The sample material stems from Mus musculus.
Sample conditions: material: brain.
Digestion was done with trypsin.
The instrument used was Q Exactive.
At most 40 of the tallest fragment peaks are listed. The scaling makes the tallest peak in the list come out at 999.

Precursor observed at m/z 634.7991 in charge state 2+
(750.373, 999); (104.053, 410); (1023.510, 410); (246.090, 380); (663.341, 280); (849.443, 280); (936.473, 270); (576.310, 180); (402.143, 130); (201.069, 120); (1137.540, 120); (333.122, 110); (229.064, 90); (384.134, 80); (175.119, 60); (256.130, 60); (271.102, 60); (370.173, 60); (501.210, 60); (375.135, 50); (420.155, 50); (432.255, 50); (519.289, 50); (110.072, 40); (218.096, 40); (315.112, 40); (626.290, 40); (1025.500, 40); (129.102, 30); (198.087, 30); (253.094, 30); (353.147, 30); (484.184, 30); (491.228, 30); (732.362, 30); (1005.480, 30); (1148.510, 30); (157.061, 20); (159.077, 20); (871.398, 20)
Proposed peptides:
- MNSSVSSGSGSLR - 99%
PTMs: none; Elemental formula: C48H85N17O21S; Monoisotopic mass: 1267.5827 Da; Intensity explained: 83%; Bonds covered: 10 of 12; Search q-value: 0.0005; Cleavage: one end was not made by the enzyme; Residues whose order the peaks leave open: G10-L12
Peak labels: {"y8": 750.373, "M immonium": 104.053, "y11": 1023.510, "b2": 246.090, "y7": 663.341, "y9": 849.443, "y10": 936.473, "y6": 576.310, "b4-H2O": 402.143, "y12": 1137.540, "b3": 333.122, "b2-NH3": 229.064, "y1": 175.119, "b5-H2O": 501.210, "b4": 420.155, "y4": 432.255, "y5": 519.289, "a2": 218.096, "b3-H2O": 315.112, "p-NH3²⁺": 626.290, "y8-H2O": 732.362}